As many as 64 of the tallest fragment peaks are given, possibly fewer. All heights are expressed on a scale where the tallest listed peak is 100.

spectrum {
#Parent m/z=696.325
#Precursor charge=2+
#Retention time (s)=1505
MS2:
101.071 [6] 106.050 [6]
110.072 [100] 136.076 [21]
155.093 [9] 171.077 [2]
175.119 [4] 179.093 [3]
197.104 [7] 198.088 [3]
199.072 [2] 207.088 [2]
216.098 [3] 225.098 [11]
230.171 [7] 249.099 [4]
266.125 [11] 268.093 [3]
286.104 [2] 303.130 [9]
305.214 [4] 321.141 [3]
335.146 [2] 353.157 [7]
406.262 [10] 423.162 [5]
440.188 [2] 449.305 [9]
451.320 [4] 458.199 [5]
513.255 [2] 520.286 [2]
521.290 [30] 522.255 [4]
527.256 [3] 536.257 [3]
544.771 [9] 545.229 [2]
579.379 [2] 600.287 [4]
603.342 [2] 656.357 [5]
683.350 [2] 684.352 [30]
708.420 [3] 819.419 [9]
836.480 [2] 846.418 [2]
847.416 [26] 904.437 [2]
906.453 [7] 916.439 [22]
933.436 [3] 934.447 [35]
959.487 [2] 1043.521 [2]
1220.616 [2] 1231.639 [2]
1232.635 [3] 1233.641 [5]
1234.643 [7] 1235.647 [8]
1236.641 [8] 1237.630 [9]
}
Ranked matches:
* (+304.21)-TDYYSHQSS (prob. 99%)
Molecular formula: C54[13C]7H87N13[15N]2O22
Monoisotopic mass: 1390.6326 Da
Bonds covered: 8 of 8
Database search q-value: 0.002
Measured neutral mass: 1390.635 Da
Stretches of unproven order: none
Fragment matches: 106.050 y1 | 321.141 y3 | 458.199 y4 | 545.229 y5 | 406.262 b1 | 521.290 b2 | 684.352 b3 | 847.416 b4 | 934.447 b5 | 536.257 b6++ | 600.287 b7++ | 303.130 y3-H2O | 440.188 y4-H2O | 916.439 b5-H2O | 527.256 b6-H2O++ | 656.357 a3 | 819.419 a4 | 906.453 a5 | 197.104 internal SH-CO | 198.088 internal QS-H2O | 207.088 internal SH-H2O | 216.098 internal QS | 225.098 internal SH | 266.125 internal HQ | 335.146 internal SHQ-H2O | 353.157 internal SHQ | 101.071 imm(Q) | 110.072 imm(H) | 136.076 imm(Y) | 305.214 whole tag

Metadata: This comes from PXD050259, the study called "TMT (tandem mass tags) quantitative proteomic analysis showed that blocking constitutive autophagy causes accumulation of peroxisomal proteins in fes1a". The sample under study is from Arabidopsis thaliana. Sample details: material: seedlings; medium: MS solid medium. The digestion used trypsin. Data were collected with HCD fragmentation on Q Exactive HF.